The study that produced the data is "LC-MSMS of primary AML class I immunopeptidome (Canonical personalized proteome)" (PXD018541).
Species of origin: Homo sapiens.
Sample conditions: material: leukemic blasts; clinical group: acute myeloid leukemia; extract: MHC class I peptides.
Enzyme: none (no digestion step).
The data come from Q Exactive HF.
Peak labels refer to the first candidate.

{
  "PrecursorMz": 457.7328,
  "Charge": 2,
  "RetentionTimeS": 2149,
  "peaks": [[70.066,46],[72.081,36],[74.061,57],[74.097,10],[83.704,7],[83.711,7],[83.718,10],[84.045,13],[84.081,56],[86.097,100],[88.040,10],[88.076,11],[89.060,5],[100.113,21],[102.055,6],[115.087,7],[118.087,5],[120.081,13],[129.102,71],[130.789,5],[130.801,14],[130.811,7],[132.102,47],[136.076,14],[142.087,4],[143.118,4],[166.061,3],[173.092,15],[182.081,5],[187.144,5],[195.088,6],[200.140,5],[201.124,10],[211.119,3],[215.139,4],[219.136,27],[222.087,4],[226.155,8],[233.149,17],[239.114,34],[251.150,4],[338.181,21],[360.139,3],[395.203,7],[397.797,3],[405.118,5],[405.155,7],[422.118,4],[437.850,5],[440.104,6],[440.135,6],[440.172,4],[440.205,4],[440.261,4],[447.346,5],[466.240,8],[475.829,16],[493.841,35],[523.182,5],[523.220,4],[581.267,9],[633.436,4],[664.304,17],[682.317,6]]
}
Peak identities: {"y1 +L": 132.102, "y2 +T": 233.149, "b2 +TH": 239.114, "b3 +V": 338.181, "b4 +G": 395.203, "b5 +A": 466.240, "b6 +D": 581.267, "b7 +T": 682.317, "y2-H2O": 215.139, "b7-H2O": 664.304, "a1": 74.061, "a2": 211.119, "imm. V": 72.081, "imm. L/I": 86.097, "imm. D": 88.040}
Likeliest peptide: THVGADTTL
Match probability: 99%
Modified residues: none
Formula: C38H63N11O15
Calculated mass: 913.4505 Da
Intensity explained: 41%
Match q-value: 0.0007
Protein match: Copper-transporting ATPase 1 (ATP7A, Q04656)
Organism: Homo sapiens